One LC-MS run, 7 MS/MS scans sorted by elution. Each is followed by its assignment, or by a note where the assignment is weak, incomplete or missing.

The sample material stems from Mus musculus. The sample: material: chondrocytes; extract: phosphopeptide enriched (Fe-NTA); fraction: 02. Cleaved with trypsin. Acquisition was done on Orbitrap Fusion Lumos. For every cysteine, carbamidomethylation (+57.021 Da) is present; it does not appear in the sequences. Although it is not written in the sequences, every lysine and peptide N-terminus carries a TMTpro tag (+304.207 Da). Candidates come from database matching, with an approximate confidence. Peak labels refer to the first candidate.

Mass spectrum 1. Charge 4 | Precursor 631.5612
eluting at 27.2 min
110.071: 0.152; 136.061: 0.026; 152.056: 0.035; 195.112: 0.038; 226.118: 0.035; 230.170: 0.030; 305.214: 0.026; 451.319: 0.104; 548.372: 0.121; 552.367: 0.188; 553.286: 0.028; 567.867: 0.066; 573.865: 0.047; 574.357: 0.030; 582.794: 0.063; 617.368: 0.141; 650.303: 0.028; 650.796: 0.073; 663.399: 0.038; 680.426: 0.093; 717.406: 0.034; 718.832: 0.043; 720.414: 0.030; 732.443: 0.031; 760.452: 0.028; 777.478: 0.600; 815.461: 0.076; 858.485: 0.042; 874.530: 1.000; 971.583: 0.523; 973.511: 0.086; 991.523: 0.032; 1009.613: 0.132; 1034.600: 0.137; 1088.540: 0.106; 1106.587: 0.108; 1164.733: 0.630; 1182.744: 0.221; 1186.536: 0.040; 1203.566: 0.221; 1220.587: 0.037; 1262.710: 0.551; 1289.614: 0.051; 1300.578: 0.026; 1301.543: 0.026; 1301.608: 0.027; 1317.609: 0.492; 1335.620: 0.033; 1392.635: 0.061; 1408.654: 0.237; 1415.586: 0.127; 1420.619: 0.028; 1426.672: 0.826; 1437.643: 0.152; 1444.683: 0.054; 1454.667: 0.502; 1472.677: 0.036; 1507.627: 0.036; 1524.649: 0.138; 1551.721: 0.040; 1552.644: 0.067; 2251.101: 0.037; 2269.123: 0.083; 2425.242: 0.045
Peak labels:
y1+: 451.319
y2+: 552.367
y3+: 680.426
y4+: 777.478
y5+: 874.530
y6+: 971.583
b3+: 732.443
b8+: 1301.543
b9+: 1415.586
b10+: 1552.644
y3-NH3+: 663.399
y4-NH3+: 760.452
b5-H3PO4+: 858.485
b6-H3PO4+: 973.511
b7-H3PO4+: 1088.540
b8-H3PO4+: 1203.566
b9-H3PO4+: 1317.609
b10-H3PO4+: 1454.667
b11-H3PO4+: 1551.721
a10+: 1524.649
PP internal: 195.112
PQ internal: 226.118
imm(H): 110.071
cleaved tag: 305.214
Proposed peptide: RRN[Deamidated]GS[Phospho]DDDNHPPPQTK
Confidence: probable, 90%
Lower-ranked matches: none found

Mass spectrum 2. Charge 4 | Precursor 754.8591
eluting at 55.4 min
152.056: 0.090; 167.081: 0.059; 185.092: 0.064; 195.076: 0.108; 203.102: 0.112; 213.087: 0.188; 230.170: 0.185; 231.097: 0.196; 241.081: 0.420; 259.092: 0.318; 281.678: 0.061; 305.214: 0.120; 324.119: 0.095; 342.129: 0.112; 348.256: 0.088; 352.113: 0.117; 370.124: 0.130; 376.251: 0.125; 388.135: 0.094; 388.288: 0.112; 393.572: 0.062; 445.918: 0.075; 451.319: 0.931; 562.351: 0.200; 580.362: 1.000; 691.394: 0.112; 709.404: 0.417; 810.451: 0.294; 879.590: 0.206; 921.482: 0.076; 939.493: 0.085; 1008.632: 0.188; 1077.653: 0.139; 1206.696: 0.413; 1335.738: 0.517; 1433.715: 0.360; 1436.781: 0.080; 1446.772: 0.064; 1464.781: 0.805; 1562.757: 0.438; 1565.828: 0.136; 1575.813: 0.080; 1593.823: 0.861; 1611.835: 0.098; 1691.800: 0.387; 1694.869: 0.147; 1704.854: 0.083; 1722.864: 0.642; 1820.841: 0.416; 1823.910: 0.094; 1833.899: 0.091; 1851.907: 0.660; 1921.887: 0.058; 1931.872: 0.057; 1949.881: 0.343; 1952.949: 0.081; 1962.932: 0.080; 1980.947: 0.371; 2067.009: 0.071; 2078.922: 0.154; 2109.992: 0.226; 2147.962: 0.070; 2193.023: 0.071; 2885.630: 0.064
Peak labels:
y1+: 451.319
y2+: 580.362
y3+: 709.404
b4+: 691.394
y2-H2O+: 562.351
y2-H2O++: 281.678
cleaved tag: 305.214
Proposed peptide: LDSAMETSM[Oxidation]MSVQEN[Deamidated]MLSEEK via the M+1 peak
Confidence: possible, 45%
Lower-ranked matches: LDSAMETSM[Oxidation]MSVQ[Deamidated]ENMLSEEK via the M+1 peak (unlikely, 10%)

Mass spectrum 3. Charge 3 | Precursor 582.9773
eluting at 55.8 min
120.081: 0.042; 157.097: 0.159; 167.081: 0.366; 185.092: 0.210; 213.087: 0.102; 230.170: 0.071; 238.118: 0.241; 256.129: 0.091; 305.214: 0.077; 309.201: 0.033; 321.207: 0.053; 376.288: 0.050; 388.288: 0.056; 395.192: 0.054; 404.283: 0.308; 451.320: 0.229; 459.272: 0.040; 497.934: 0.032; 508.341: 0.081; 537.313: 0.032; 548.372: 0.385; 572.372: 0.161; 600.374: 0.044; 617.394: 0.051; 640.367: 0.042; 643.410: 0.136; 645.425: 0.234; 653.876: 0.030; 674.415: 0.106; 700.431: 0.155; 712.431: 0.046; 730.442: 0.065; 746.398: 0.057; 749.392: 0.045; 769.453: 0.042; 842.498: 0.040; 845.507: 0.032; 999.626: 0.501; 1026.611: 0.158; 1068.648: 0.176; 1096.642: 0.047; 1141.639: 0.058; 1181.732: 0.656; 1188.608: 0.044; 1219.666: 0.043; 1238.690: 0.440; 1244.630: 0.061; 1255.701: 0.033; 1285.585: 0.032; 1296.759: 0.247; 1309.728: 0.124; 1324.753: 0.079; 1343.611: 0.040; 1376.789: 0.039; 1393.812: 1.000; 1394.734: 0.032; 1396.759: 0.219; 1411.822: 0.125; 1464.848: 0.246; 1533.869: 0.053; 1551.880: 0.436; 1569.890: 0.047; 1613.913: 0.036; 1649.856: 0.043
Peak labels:
y1+: 451.320
y2+: 548.372
b1+: 404.283
b3+: 572.372
b4+: 643.410
b5+: 730.442
y3-H3PO4+: 617.394
y3-H3PO4++: 309.201
b5-H2O+: 712.431
a1+: 376.288
cleaved tag: 305.214
Proposed peptide: VPAASNSTS[Phospho]PK
Confidence: probable, 90%
Lower-ranked matches: none found

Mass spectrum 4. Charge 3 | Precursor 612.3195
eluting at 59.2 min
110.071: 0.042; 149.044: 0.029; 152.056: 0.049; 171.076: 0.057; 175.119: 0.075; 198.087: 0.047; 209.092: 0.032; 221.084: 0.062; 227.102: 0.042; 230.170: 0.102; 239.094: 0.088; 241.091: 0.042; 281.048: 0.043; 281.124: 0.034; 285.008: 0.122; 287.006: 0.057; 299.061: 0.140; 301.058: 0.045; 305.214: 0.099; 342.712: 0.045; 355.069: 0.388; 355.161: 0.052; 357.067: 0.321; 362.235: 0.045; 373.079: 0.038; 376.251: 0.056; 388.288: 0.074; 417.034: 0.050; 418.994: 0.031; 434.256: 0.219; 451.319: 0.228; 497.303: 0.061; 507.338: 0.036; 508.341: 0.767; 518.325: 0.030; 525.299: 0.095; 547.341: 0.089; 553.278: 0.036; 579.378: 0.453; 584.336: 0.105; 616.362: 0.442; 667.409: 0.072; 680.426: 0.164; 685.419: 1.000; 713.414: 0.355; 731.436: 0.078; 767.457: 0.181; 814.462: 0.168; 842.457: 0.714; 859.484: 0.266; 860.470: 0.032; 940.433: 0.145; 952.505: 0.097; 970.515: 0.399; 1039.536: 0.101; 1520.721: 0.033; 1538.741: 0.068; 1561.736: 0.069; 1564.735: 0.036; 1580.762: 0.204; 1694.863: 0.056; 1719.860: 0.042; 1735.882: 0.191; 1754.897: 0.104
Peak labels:
y1+: 451.319
y2+: 508.341
y3+: 579.378
y4+: 680.426
y5+: 767.457
b1+: 434.256
b2+: 547.341
b5+: 940.433
b3-H3PO4+: 616.362
b4-H3PO4+: 713.414
b5-H3PO4+: 842.457
b6-H3PO4+: 970.515
PE-H2O internal: 209.092
PE internal: 227.102
PEQ internal: 355.161
cleaved tag: 305.214
Proposed peptide: ELS[Phospho]PEQSTAGK
Confidence: confident, 99%
Lower-ranked matches: none found

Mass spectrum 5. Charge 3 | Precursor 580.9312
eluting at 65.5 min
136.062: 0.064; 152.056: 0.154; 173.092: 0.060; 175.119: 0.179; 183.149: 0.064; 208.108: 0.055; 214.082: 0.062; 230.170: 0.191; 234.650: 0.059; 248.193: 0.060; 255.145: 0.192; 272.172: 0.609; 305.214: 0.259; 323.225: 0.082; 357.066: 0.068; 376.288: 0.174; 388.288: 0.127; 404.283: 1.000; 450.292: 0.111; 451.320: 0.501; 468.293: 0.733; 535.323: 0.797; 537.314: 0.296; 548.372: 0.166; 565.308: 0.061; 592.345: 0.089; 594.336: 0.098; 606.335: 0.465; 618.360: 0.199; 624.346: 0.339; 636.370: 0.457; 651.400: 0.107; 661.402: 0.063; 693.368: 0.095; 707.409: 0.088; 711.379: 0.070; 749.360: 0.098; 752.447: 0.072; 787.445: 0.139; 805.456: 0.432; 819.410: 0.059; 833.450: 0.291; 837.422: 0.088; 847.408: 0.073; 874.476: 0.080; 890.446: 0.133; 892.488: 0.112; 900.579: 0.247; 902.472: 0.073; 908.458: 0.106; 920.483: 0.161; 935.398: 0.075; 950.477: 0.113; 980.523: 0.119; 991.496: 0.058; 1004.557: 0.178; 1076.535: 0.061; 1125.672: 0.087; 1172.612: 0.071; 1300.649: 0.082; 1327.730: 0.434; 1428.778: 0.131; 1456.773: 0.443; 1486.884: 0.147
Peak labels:
y1+: 175.119
y2+: 272.172
y4+: 468.293
y4++: 234.650
b1+: 404.283
b2+: 535.323
b3+: 636.370
b4+: 707.409
y2-NH3+: 255.145
y5-H3PO4+: 537.314
y6-H3PO4+: 624.346
y7-H3PO4+: 711.379
y9-H3PO4+: 935.398
b3-H2O+: 618.360
b6-H3PO4+: 833.450
b7-H3PO4+: 920.483
a1+: 376.288
TA internal: 173.092
cleaved tag: 305.214
Proposed peptide: VMTAS[Phospho]GSSS[Phospho]PVPR via the M+1 peak
Confidence: probable, 90%
Lower-ranked matches: none found

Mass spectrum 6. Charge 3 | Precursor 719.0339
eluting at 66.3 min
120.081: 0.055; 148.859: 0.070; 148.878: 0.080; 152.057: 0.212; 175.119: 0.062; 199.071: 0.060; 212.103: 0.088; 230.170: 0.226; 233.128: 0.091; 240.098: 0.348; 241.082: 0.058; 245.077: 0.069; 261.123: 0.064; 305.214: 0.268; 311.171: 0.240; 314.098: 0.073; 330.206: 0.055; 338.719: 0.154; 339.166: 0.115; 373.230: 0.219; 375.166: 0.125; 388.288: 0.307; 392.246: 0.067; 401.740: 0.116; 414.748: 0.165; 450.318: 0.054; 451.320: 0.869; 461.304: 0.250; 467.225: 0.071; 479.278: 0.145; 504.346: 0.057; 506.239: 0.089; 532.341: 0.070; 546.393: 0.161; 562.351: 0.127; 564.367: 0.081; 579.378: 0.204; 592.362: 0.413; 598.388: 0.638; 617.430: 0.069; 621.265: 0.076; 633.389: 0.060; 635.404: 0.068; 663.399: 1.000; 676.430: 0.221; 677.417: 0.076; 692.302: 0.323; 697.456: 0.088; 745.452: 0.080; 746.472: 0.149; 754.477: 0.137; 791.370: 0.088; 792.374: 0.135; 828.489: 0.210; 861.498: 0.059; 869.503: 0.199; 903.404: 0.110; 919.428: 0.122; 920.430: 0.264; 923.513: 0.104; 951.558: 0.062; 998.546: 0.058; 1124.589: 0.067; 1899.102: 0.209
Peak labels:
y1+: 451.320
y2+: 579.378
y3+: 676.430
y3++: 338.719
b1+: 392.246
b2+: 479.278
b3+: 592.362
b4+: 663.399
b6+: 923.513
b8+: 1124.589
y2-NH3+: 562.351
y3-NH3++: 330.206
y4-H3PO4+: 745.452
y4-H3PO4++: 373.230
a3+: 564.367
a4+: 635.404
PYN internal: 375.166
cleaved tag: 305.214
Proposed peptide: SSLAPYNSSTS[Phospho]PQK
Confidence: probable, 95%
Lower-ranked matches: none found

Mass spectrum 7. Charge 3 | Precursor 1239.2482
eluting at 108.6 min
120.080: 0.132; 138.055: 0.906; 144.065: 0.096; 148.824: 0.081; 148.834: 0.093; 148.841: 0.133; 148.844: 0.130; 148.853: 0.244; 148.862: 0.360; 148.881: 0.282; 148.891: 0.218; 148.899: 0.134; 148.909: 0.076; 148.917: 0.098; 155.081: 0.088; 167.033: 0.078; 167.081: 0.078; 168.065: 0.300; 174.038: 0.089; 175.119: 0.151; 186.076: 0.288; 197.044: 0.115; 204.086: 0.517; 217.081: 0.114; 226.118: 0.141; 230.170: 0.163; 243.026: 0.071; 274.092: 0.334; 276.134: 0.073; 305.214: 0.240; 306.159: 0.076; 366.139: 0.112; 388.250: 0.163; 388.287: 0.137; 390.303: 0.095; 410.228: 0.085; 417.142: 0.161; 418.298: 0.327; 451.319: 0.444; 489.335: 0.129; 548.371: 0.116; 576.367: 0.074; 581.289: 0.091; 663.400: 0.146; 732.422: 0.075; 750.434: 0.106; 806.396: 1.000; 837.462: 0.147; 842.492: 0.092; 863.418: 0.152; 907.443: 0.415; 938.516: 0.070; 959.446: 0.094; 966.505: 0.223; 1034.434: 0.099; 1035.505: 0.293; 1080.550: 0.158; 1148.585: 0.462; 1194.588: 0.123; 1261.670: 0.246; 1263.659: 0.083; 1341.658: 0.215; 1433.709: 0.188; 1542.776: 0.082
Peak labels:
y1+: 175.119
y2+: 306.159
y4+: 581.289
y6+: 806.396
y7+: 907.443
y8+: 1035.505
y9+: 1148.585
y10+: 1261.670
y12+: 1433.709
b1+: 418.298
b2+: 489.335
b3+: 576.367
b4+: 663.400
b5+: 750.434
b6+: 837.462
b7+: 966.505
b8+: 1080.550
b9+: 1194.588
b10+: 1341.658
b5-H2O+: 732.422
a1+: 390.303
a3+: 548.371
a7+: 938.516
SE internal: 217.081
PQ internal: 226.118
QF internal: 276.134
PM[Oxidation]GD internal: 417.142
imm(F): 120.080
cleaved tag: 305.214
Proposed peptide: IASSSSENNFLSGS[Phospho]PSSPM[Oxidation]GDILQTPQFQMR via the M+2 peak
Confidence: unlikely, 35%
Lower-ranked matches: IASSSSENNFLSGSPSS[Phospho]PM[Oxidation]GDILQTPQFQMR via the M+2 peak (unlikely, 35%); IASSSSENNFLS[Phospho]GSPSSPM[Oxidation]GDILQTPQFQMR via the M+2 peak (unlikely, 15%); IASSSSENNFLSGSPS[Phospho]SPM[Oxidation]GDILQTPQFQMR via the M+2 peak (unlikely, 10%)
The doubt is over which residue is modified.